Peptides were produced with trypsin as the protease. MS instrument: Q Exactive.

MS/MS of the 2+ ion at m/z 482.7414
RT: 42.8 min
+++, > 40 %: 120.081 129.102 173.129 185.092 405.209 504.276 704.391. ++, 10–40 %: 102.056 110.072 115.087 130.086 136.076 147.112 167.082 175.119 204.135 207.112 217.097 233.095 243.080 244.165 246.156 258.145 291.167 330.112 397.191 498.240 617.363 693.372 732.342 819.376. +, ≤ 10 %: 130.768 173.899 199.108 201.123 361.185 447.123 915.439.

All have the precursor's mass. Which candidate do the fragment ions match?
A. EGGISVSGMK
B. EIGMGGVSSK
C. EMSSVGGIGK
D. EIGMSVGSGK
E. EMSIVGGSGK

(E)

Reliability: high
Ion assignments: y1 147.112, y2 204.135, y3 291.167, y5 405.209, y6 504.276, y7 617.363, y8 704.391, y1-18 129.102, y1-17 130.086, b2-18 243.080, b3-18 330.112, a1 102.056, a2 233.095